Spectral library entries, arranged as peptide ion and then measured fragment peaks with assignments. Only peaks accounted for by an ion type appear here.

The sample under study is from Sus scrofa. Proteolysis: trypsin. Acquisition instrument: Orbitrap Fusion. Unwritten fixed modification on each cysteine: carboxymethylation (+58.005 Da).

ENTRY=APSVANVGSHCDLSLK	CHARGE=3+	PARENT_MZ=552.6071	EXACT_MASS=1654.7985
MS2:
141.10 : 0.51 a2;
147.11 : 0.45 y1;
157.10 : 0.21 internal VG;
158.09 : 0.10 internal AN-CO;
159.11 : 0.42 internal SV-CO;
167.08 : 0.12 internal PS-H2O;
169.10 : 0.32 b2;
185.09 : 0.26 internal PS;
186.09 : 0.16 internal AN;
187.11 : 0.31 internal SV;
201.13 : 0.38 internal LS;
229.12 : 0.49 internal DL;
238.12 : 0.12 b3-H2O;
240.14 : 0.10 internal SVA-H2O;
256.13 : 0.15 b3;
258.15 : 0.11 internal SVA;
260.20 : 0.12 y2;
266.15 : 0.09 internal PSV-H2O;
284.16 : 0.17 internal PSV;
285.16 : 0.17 internal VAN;
347.23 : 0.14 y3;
372.19 : 0.15 internal SVAN;
437.22 : 0.12 y7^2;
460.32 : 0.24 y4;
509.25 : 0.17 y9^2;
528.94 : 0.33 y15^3;
558.78 : 0.13 y10^2;
559.29 : 0.14 y10^2+i;
615.80 : 0.19 y11^2;
651.32 : 0.67 y12^2;
700.86 : 0.21 y13^2;
701.36 : 0.23 y13^2+i;
735.86 : 0.13 y14-NH3^2;
736.36 : 0.33 y6;
744.37 : 0.40 y14^2;
873.42 : 0.25 y7;
960.46 : 0.18 y8;
999.47 : 0.09 y9-H2O;
1017.48 : 1.00 y9;
1116.55 : 0.26 y10;
1230.59 : 0.13 y11;
1301.63 : 0.14 y12
How sure: 99%